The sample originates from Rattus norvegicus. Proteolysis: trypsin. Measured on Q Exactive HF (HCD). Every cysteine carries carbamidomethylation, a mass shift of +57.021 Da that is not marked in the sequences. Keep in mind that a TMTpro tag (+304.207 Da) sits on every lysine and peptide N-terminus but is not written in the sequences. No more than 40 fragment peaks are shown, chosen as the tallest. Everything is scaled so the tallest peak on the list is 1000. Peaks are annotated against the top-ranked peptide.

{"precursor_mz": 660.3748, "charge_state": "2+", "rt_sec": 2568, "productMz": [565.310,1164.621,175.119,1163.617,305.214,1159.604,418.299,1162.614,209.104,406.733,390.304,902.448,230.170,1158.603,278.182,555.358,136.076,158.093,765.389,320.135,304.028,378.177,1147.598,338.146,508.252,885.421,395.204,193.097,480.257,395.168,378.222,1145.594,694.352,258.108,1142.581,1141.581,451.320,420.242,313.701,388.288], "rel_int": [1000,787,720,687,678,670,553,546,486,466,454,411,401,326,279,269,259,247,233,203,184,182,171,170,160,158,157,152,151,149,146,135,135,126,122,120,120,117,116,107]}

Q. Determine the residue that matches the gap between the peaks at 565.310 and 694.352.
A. The gap amounts to 129.042; the matching residue is glutamate (E) at residue mass 129.043.

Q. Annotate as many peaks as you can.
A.
y1 +R: 175.119
y3 +GY: 395.204
y5 +GL: 565.310
y6 +E: 694.352
y7 +A: 765.389
y8 +H: 902.448
b1 +I: 418.299
b2 +H: 555.358
b4++ +AE: 378.222
b5++ +G: 406.733
y1-NH3: 158.093
y3-NH3: 378.177
y8-NH3: 885.421
a1: 390.304
int(HA): 209.104
int(AEG): 258.108
int(HAE-H2O): 320.135
int(HAE): 338.146
int(HAEG): 395.168
imm. Y: 136.076
whole tag: 305.214

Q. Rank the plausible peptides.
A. IHAEGLGYR (0.99)